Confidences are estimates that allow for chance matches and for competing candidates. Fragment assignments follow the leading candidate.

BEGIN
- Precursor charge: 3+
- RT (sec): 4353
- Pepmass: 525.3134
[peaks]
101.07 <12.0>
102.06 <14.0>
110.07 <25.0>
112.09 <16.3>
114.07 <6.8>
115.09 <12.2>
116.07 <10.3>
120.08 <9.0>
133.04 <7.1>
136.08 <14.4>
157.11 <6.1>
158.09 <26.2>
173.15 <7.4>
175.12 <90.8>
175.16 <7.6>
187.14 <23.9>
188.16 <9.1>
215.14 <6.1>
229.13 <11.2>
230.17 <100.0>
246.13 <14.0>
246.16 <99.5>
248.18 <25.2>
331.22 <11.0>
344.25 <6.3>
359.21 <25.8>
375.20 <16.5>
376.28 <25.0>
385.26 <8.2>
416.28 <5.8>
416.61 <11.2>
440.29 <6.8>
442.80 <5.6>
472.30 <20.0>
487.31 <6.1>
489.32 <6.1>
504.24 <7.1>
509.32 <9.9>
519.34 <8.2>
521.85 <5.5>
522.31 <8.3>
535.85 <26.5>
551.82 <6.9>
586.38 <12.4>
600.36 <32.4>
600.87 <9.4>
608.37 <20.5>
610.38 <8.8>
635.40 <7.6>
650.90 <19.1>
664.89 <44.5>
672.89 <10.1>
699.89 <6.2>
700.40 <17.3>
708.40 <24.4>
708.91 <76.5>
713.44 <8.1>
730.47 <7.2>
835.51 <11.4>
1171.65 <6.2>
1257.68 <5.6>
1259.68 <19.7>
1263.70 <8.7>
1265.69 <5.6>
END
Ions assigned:
  175.12 y1
  246.16 y2
  375.20 y3
  504.24 y4
  551.82 y7^2
  608.37 y8^2
  359.21 b1
  472.30 b2
  713.44 b4
  535.85 b5^2
  664.89 b7^2
  157.11 y1-H2O
  158.09 y1-NH3
  229.13 y2-NH3
  331.22 a1
  101.07 Imm-Q
  102.06 Imm-E
  112.09 Imm-R-NH3
  230.17 tag ion
Candidate: [TMT6plex]-ELQLK[TMT6plex]EEAR
Certainty: confident
Could also be: none
Elemental formula: C63[13C]8H122N16[15N]2O21; Monoisotopic mass: 1572.9241 Da; Backbone bonds with an ion: 7 of 8; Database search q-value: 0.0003; Taxon: Mus musculus; Measured neutral mass: 1572.918 Da; Order not fixed by the main ion series: Q3-L4

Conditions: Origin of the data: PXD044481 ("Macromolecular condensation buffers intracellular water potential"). Derived from Mus musculus. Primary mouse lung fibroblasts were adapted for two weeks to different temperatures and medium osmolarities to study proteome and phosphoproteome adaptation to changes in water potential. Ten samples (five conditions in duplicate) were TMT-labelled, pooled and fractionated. Sample conditions: material: primary lung fibroblasts; tmt channels: control, hypoosmotic, hyperosmotic, low temperature, high temperature (duplicates) mixed in one run. The peptides result from digestion with trypsin. Fragment spectra were generated by HCD and measured on Q Exactive.